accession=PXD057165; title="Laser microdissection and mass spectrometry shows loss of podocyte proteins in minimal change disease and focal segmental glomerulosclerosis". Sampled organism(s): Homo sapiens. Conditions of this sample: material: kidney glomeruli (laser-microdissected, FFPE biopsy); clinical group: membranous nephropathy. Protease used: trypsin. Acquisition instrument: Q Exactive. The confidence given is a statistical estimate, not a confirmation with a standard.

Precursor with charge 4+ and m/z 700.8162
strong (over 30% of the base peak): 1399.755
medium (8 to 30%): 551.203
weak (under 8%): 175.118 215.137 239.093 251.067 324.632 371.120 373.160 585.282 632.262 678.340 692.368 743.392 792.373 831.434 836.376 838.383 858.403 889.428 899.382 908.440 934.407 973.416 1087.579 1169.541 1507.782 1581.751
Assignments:
836.376 y7
1169.541 y10
585.282 y10²⁺
1581.751 y14
551.203 b4
324.632 b5²⁺
373.160 b6²⁺
858.403 b7
908.440 b8-CH4SO
First choice: RM(ox)SC(cam)PPLNC(cam)SPDSLPVHIAGQC(cam)C(cam)K (probable)
Precursor error: -0.9 ppm; Explained intensity: 18%; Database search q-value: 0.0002; Protein: Protein kinase C-binding protein NELL1 (NELL1, Q92832); Measured neutral mass: 2799.236 Da; Order not fixed by the main ion series: R1-C4, N8-S10, P11-L14, P15-H17, I18-K24